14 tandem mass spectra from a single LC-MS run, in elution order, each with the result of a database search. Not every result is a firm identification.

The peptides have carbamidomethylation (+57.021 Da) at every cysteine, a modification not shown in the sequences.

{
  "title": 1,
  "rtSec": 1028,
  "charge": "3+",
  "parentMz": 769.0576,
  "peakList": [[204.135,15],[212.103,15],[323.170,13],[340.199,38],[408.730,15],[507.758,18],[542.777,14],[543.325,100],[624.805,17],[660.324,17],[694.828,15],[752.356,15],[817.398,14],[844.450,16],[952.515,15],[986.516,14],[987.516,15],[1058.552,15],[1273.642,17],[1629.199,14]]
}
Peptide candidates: {"KGAHIEAHTSSEASNLEPNKGK": "high, 90%"}
PTMs: none
Theoretical neutral mass: 2304.1458 Da
Mass error: +2.2 ppm
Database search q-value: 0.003
Protein match: Protein-tyrosine-phosphatase (DPMN_054881, A0A9D4CR81)
Species: Dreissena polymorpha
Neutral mass: 2304.151 Da
Assigned peaks: y5 (543.325), internal-PNK (340.199), b10-H2O²⁺ (507.758), b13²⁺ (660.324), b12²⁺ (624.805), y12 (1273.642), b8 (844.450), b15-NH3²⁺ (752.356), y9+i (987.516), y2 (204.135), b14-H2O²⁺ (694.828), internal-PN (212.103), b16²⁺ (817.398), y9 (986.516)

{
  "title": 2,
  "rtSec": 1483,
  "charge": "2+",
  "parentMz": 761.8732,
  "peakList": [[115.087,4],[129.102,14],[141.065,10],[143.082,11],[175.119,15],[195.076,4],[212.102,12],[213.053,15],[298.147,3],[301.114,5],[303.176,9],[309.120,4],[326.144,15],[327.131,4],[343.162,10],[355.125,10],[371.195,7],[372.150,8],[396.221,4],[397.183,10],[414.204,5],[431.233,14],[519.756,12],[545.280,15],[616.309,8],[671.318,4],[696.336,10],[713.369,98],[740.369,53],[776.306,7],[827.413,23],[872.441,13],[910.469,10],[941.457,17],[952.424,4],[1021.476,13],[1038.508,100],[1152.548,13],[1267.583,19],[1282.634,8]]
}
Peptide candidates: none found
Neutral mass: 1521.732 Da

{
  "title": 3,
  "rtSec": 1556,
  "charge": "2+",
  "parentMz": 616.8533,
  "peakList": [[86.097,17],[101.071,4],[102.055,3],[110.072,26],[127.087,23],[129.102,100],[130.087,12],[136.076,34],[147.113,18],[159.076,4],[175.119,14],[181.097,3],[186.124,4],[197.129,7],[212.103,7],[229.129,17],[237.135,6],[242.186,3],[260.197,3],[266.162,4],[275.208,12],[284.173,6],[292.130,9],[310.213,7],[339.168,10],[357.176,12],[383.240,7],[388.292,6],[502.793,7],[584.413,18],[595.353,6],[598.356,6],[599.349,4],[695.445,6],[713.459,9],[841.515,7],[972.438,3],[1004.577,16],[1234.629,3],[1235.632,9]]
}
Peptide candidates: unknown
Neutral mass: 1231.692 Da

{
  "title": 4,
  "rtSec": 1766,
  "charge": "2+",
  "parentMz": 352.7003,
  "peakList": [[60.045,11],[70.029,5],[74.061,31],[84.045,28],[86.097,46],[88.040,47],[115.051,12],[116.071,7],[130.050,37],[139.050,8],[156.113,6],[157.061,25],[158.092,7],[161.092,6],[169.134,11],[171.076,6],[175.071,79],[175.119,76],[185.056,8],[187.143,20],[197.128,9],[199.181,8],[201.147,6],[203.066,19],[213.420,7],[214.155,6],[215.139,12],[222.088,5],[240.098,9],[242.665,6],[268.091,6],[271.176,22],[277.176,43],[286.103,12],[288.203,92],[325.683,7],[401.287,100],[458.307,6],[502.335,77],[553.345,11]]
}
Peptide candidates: not identified
Neutral mass: 703.386 Da

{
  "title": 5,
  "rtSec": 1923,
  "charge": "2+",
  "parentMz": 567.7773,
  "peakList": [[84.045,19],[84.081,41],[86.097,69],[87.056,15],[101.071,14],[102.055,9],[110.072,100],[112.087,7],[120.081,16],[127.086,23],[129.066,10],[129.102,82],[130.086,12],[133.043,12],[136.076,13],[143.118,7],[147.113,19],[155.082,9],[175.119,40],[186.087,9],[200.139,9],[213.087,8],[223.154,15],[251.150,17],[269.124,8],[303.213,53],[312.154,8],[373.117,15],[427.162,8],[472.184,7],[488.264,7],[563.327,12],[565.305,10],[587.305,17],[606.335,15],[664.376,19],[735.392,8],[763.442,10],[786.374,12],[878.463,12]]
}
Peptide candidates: no reliable match
Neutral mass: 1133.540 Da

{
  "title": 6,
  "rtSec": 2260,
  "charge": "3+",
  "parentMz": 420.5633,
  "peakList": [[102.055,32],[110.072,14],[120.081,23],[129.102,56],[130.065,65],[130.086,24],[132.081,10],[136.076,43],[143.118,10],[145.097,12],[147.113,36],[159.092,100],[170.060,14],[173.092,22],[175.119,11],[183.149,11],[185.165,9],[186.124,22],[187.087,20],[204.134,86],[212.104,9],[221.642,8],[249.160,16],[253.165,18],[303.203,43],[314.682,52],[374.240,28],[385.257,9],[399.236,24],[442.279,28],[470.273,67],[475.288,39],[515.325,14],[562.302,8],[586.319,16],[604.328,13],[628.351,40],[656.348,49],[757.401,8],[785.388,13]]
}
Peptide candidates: none found
Neutral mass: 1258.668 Da

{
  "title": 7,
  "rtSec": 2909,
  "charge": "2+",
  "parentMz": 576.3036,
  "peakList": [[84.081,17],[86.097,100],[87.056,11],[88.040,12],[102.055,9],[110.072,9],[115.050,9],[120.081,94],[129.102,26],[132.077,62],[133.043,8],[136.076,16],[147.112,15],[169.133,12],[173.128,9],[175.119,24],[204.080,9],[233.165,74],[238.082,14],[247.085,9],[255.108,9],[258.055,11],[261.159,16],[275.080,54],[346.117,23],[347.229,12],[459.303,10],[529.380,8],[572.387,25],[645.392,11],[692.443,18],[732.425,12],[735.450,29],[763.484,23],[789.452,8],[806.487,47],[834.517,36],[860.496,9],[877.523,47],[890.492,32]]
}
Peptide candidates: unknown
Neutral mass: 1150.593 Da

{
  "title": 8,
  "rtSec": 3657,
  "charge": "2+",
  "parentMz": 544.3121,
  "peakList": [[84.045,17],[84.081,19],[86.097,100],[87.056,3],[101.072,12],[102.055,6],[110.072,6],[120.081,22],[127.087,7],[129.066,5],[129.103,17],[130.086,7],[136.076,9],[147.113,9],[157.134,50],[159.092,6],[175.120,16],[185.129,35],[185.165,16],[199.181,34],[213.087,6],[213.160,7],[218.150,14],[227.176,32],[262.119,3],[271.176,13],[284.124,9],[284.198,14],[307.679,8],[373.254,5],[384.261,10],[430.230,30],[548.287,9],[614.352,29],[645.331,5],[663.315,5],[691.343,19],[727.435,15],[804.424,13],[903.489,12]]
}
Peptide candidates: {"AIVLFNPDAK": "high, 95%"}
PTMs: none
Theoretical neutral mass: 1086.6073 Da
Mass error: +2.1 ppm
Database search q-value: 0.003
Neutral mass: 1086.610 Da
Assigned peaks: immonium L/I (86.097), a2 (157.134), b2 (185.129), y4 (430.230), immonium F (120.081), y6 (691.343), immonium K-NH3 (84.081), y1-H2O (129.103), internal-IV-CO (185.165), y2 (218.150), b3 (284.198), y7 (804.424), y8 (903.489), y1 (147.113), internal-PDA (284.124), internal-IV (213.160), y1-NH3 (130.086), internal-PD (213.087), immonium N (87.056), internal-FN (262.119)

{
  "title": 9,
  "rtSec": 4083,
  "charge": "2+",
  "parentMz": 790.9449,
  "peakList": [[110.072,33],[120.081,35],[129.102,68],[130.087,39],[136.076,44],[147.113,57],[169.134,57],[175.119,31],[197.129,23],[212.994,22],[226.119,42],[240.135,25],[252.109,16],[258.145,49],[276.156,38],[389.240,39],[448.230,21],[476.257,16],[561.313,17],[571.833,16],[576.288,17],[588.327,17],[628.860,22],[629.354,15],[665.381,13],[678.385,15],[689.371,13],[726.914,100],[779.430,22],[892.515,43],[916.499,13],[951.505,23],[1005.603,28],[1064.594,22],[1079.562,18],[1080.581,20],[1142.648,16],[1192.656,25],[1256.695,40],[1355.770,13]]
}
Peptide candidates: unassigned
Neutral mass: 1579.875 Da

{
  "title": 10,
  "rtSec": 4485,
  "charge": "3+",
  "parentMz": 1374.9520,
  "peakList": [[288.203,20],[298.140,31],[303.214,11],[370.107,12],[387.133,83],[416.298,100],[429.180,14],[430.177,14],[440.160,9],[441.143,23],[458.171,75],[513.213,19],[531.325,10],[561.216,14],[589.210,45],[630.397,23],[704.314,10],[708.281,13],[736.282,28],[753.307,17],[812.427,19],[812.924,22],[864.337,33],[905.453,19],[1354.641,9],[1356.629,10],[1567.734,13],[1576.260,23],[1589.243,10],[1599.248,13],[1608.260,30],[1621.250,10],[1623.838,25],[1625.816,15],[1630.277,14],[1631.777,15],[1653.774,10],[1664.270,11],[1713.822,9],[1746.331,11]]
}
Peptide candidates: unknown
Neutral mass: 4121.834 Da

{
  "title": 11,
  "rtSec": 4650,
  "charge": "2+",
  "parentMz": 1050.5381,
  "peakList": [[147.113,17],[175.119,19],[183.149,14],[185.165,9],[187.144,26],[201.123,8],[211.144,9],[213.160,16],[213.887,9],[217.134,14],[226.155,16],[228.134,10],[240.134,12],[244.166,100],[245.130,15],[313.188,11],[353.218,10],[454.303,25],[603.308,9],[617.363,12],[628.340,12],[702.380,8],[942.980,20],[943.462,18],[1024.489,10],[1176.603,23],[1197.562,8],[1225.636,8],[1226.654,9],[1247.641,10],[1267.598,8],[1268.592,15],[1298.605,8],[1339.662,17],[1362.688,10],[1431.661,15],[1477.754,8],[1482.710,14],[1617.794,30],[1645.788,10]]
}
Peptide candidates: not identified
Neutral mass: 2099.062 Da
Several fragments fit a peptide of similar m/z: VIISAPSADAPMFVVGVNEGK [z=2] - y1 (147.113), b2 (213.160), y6 (603.308), y7 (702.380), y11 (1176.603), y12 (1247.641), y16 (1617.794)

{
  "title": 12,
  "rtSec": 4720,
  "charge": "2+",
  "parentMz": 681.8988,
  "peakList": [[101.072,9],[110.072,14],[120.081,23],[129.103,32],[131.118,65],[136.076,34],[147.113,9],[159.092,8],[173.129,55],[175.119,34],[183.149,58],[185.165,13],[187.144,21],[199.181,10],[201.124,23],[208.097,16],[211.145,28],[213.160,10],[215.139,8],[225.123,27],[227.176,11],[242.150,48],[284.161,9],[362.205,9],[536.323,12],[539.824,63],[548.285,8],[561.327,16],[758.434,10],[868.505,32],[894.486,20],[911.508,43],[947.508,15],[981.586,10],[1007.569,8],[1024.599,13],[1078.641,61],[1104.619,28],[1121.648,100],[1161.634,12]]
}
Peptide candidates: unassigned
Neutral mass: 1361.783 Da

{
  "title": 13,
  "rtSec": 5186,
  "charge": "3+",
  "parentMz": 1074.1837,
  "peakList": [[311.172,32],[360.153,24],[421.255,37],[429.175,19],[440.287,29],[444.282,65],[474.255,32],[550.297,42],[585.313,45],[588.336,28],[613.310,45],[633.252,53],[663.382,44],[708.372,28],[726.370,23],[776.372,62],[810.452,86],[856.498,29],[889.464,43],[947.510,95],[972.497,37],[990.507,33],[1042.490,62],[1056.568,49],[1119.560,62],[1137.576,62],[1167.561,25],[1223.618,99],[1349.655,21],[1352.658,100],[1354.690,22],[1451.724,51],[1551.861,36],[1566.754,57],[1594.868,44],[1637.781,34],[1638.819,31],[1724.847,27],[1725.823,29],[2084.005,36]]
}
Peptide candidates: no reliable match
Neutral mass: 3219.529 Da

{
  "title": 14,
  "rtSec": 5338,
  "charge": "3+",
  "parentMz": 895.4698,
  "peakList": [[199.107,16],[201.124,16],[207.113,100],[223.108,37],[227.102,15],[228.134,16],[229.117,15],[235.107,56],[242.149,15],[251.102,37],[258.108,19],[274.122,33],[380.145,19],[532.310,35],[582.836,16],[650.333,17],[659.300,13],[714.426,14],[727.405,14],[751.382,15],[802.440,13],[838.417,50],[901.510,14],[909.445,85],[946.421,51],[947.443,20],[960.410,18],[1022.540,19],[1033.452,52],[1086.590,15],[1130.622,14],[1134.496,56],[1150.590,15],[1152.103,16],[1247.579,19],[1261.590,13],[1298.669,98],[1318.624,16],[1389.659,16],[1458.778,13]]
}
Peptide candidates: {"QEVIKLTEQLIAAITSGDYEAYTK": "high, 90%"}
PTMs: none
Theoretical neutral mass: 2683.3956 Da
Mass error: -3.0 ppm
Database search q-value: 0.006
Protein match: Calcium/calmodulin-dependent protein kinase II association-domain domain-containing protein (DPMN_037043, A0A9D4MBW7)
Species: Dreissena polymorpha
Neutral mass: 2683.388 Da
Assigned peaks: y10 (1134.496), y9 (1033.452), y8 (946.421), y11 (1247.579), b2 (258.108), b10-H2O²⁺ (582.836), y13 (1389.659), y12 (1318.624)

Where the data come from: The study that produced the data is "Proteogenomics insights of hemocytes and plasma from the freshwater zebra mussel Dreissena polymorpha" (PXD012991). The biological material was derived from Dreissena polymorpha. Proteogenomic study of zebra mussel hemolymph combining RNA-seq-derived protein databases with shotgun proteomics to discover immune proteins in hemocytes and plasma. Four hemolymph-derived protein samples were analysed. The sample was digested using trypsin. Data were collected on Q Exactive.